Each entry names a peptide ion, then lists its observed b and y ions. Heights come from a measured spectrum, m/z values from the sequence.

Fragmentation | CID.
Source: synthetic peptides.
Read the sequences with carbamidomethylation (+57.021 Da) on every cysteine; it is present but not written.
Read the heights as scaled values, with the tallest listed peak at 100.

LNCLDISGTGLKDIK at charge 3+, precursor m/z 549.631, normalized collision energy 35
228.134 17 (b(2))
260.197 55 (y(2))
337.216 6 (y(6)++)
375.224 2 (y(3))
387.740 1 (y(7)++)
388.165 13 (b(3))
416.250 4 (y(8)++)
459.766 11 (y(9)++)
501.249 5 (b(4))
503.319 5 (y(4))
573.822 50 (y(11)++)
616.403 8 (y(5))
630.364 56 (y(12)++)
636.834 1 (b(12)++)
673.424 3 (y(6))
694.348 72 (b(13)++)
710.379 100 (y(13)++)
729.360 9 (b(6))
750.890 4 (b(14)++)
767.401 59 (y(14)++)
774.472 3 (y(7))
816.392 2 (b(7))
831.493 2 (y(8))
918.525 2 (y(9))
1031.609 1 (y(10))

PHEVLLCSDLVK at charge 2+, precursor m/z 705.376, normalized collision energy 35
235.119 62 (b(2))
246.181 10 (y(2))
345.203 2 (b(6)++)
359.265 17 (y(3))
361.181 4 (y(6)++)
364.162 27 (b(3))
417.723 8 (y(7)++)
425.218 4 (b(7)++)
463.230 25 (b(4))
468.734 4 (b(8)++)
474.292 15 (y(4))
523.799 2 (y(9)++)
526.247 6 (b(9)++)
561.324 21 (y(5))
576.314 33 (b(5))
582.790 23 (b(10)++)
588.321 19 (y(10)++)
632.324 67 (b(11)++)
656.850 85 (y(11)++)
689.398 48 (b(6))
721.355 46 (y(6))
834.439 71 (y(7))
849.429 19 (b(7))
936.461 12 (b(8))
947.523 77 (y(8))
1046.591 83 (y(9))
1051.488 27 (b(9))
1164.572 23 (b(10))
1175.634 100 (y(10))
1263.640 52 (b(11))

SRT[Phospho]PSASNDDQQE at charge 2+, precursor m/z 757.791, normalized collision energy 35
244.140 11 (b(2))
276.119 13 (y(2))
404.178 9 (y(3))
425.154 45 (b(3))
498.693 1 (b(9)++)
519.205 7 (y(4))
556.206 5 (b(10)++)
609.239 13 (b(5))
620.236 13 (b(11)++)
634.231 8 (y(5))
680.276 36 (b(6))
684.265 100 (b(12)++)
714.275 3 (y(12)++)
748.274 9 (y(6))
767.308 5 (b(7))
835.306 47 (y(7))
881.351 17 (b(8))
906.344 26 (y(8))
993.376 1 (y(9))
996.378 20 (b(9))
1090.428 54 (y(10))
1111.405 32 (b(10))
1239.464 46 (b(11))
1271.442 8 (y(11))
1367.522 1 (b(12))

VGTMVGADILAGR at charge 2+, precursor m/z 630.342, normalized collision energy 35
232.140 5 (y(2))
258.145 3 (b(3))
303.178 9 (y(3))
389.185 10 (b(4))
416.262 11 (y(4))
436.253 1 (y(9)++)
488.254 17 (b(5))
501.774 3 (y(10)++)
529.346 8 (y(5))
545.275 5 (b(6))
552.298 5 (y(11)++)
580.808 1 (y(12)++)
616.312 2 (b(7))
644.373 13 (y(6))
715.410 13 (y(7))
731.339 3 (b(8))
772.431 100 (y(8))
844.423 4 (b(9))
871.500 34 (y(9))
957.507 6 (b(10))
1002.540 5 (y(10))
1028.544 4 (b(11))
1085.566 2 (b(12))

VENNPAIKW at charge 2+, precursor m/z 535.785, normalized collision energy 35
205.097 21 (y(1))
229.118 25 (b(2))
333.192 100 (y(2))
343.161 5 (b(3))
421.730 9 (y(7)++)
433.740 2 (b(8)++)
446.276 15 (y(3))
457.204 18 (b(4))
486.251 4 (y(8)++)
517.313 11 (y(4))
614.366 44 (y(5))
625.294 10 (b(6))
728.409 15 (y(6))
738.378 64 (b(7))
842.452 60 (y(7))
866.473 35 (b(8))
971.495 6 (y(8))

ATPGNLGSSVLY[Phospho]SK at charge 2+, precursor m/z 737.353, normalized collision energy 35
477.174 3 (y(3))
554.293 1 (b(6))
590.259 1 (y(4))
651.310 100 (y(12)++)
863.391 1 (y(7))
920.412 5 (y(8))
997.531 1 (b(11))
1033.497 2 (y(9))
1240.561 1 (b(12))
1301.614 1 (y(12))

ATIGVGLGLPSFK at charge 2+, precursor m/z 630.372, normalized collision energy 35
294.181 2 (y(2))
324.689 4 (y(6)++)
343.198 6 (b(4))
381.213 2 (y(3))
442.266 17 (b(5))
459.276 3 (y(9)++)
478.266 100 (y(4))
487.787 2 (y(10)++)
499.287 11 (b(6))
544.329 24 (y(11)++)
591.350 20 (y(5))
594.853 15 (y(12)++)
612.372 65 (b(7))
648.372 57 (y(6))
669.393 12 (b(8))
761.456 17 (y(7))
782.477 48 (b(9))
818.477 76 (y(8))
879.530 3 (b(10))
917.545 10 (y(9))
966.562 1 (b(11))
974.567 19 (y(10))
1087.651 4 (y(11))
1113.630 4 (b(12))

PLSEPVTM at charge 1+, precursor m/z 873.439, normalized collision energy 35
251.106 6 (y(2))
298.176 13 (b(3))
350.174 4 (y(3))
427.219 44 (b(4))
447.227 100 (y(4))
524.271 8 (b(5))
576.270 7 (y(5))
623.340 32 (b(6))
663.302 10 (y(6))
724.388 54 (b(7))
776.386 1 (y(7))

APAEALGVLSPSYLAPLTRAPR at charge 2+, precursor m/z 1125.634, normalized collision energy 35
343.209 3 (y(3))
369.177 5 (b(4))
440.214 3 (b(5))
499.310 1 (y(4))
553.298 3 (b(6))
610.320 9 (b(7))
622.859 2 (y(11)++)
671.385 7 (y(12)++)
709.388 8 (b(8))
714.902 7 (y(13)++)
771.444 6 (y(14)++)
810.494 10 (y(7))
820.978 4 (y(15)++)
822.472 7 (b(9))
849.489 12 (y(16)++)
881.532 9 (y(8))
906.031 11 (y(17)++)
909.504 2 (b(10))
941.549 100 (y(18)++)
994.616 6 (y(9))
1006.070 13 (y(19)++)
1006.557 11 (b(11))
1038.578 3 (b(21)++)
1041.589 37 (y(20)++)
1090.115 11 (y(21)++)
1093.589 15 (b(12))
1157.679 5 (y(10))
1244.711 2 (y(11))
1256.652 1 (b(13))
1341.764 19 (y(12))
1369.736 5 (b(14))
1428.796 9 (y(13))
1440.773 3 (b(15))
1541.880 12 (y(14))
1640.948 1 (y(15))
1650.910 1 (b(17))
1697.970 4 (y(16))
1811.054 2 (y(17))
1908.059 6 (b(19))
1979.096 7 (b(20))

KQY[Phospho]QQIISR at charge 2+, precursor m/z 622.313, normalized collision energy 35
175.119 3 (y(1))
244.663 6 (y(4)++)
257.161 5 (b(2))
262.151 54 (y(2))
372.722 1 (y(6)++)
375.235 100 (y(3))
378.657 2 (b(5)++)
435.199 2 (b(6)++)
488.319 47 (y(4))
491.742 1 (b(7)++)
494.237 2 (y(7)++)
500.190 15 (b(3))
535.258 10 (b(8)++)
558.266 72 (y(8)++)
616.378 23 (y(5))
628.249 4 (b(4))
744.436 37 (y(6))
756.308 13 (b(5))
869.392 54 (b(6))
982.476 57 (b(7))
987.466 93 (y(7))
1069.508 12 (b(8))
1115.525 30 (y(8))